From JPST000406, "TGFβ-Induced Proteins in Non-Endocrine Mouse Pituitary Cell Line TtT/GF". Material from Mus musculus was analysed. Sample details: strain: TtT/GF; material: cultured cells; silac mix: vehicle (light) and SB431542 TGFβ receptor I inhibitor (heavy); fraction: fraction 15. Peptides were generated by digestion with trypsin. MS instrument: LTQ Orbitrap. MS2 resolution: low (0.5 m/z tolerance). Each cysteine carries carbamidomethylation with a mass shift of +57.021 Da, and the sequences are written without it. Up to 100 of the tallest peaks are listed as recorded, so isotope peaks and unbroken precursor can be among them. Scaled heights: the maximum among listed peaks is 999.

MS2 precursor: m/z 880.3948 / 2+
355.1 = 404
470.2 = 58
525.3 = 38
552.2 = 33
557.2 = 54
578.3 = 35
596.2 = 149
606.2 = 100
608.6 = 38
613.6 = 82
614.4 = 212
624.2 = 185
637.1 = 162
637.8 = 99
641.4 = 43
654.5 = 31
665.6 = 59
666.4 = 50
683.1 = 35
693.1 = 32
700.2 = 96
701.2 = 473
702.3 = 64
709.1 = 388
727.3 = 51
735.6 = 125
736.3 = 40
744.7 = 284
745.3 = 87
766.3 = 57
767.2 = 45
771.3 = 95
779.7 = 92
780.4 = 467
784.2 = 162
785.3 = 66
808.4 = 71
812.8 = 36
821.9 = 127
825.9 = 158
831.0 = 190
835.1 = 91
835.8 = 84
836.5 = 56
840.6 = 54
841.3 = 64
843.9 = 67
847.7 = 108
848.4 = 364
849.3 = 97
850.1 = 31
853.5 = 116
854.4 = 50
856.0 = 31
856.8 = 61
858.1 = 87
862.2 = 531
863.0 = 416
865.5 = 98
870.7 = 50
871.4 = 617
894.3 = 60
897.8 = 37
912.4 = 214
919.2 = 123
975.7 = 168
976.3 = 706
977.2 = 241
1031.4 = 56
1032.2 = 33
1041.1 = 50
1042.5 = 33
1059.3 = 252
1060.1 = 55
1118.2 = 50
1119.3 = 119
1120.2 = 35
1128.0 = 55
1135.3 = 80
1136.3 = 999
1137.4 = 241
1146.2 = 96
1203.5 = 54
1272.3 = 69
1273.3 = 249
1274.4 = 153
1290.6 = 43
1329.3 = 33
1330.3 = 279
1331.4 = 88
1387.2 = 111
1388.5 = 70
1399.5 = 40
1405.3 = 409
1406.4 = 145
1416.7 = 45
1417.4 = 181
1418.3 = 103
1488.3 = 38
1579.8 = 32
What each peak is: 355.1: y3, 470.2: y4, 557.2: y5, 596.2: a7 or y6-H2O, 606.2: b7-H2O, 614.4: y6, 624.2: b7, 637.1: y12^2, 665.6: y13^2, 683.1: y7-H2O, 701.2: y7, 702.3: y7 M+1, 709.1: y14^2, 744.7: y15^2, 766.3: b8-H2O, 780.4: y16^2, 784.2: b8, 785.3: b8 M+1, 821.9: y17-H2O^2, 831.0: y17^2, 841.3: b9, 848.4: y8, 849.3: y8 M+1, 871.4: parent-H2O^2, 894.3: b10-H2O, 912.4: b10, 919.2: y9, 976.3: y10, 977.2: y10 M+1, 1031.4: a11, 1059.3: b11, 1060.1: b11 M+1, 1119.3: y11-NH3, 1120.2: y11-NH3 M+1, 1136.3: y11, 1137.4: y11 M+1, 1146.2: b12, 1203.5: b13, 1273.3: y12, 1274.4: y12 M+1, 1290.6: b14, 1330.3: y13, 1331.4: y13 M+1, 1399.5: y14-H2O, 1405.3: b15, 1406.4: b15 M+1, 1417.4: y14, 1418.3: y14 M+1
Match: VTAASGHCGAFSGSDSSR[Label:13C(6)]
How sure: high, 99%
Modified residues: a heavy SILAC label on R18
Molecular formula: C63[13C]6H108N24O28S
Bond coverage: 15 of 17
From protein: Constitutive coactivator of PPAR-gamma-like protein 1 (FAM120A, Q6A0A9)
Observed mass: 1758.775 Da